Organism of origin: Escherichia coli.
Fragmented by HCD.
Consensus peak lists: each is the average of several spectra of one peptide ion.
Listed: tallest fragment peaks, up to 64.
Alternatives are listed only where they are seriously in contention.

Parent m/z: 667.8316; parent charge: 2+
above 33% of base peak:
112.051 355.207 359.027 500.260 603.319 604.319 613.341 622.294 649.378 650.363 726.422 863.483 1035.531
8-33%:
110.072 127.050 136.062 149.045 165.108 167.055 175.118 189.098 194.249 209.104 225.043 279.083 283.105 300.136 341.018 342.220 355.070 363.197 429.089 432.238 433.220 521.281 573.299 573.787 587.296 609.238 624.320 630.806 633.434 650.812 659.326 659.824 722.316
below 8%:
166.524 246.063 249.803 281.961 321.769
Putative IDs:
  (cam)-NQGDHLLHSTR (0.99)
PTMs: carbamidomethylation on the N-terminus | Elemental formula: C54H87N21O19 | Calculated mass: 1333.6487 Da | Backbone bonds with an ion: 7 of 10 | Order not shown by the fragments: N1-Q2, G3-D4, S9-T10
Peak identities:
175.118  y1
363.197  y3
500.260  y4
613.341  y5
726.422  y6
863.483  y7
432.238  y7++
1035.531  y9
300.136  b2
609.238  b5
722.316  b6
355.207  y6-NH3++
573.299  y10-H2O++
573.787  y10-NH3++
283.105  b2-NH3
659.326  prec-NH3++
110.072  H immonium
659.824  prec-NH3++ 13C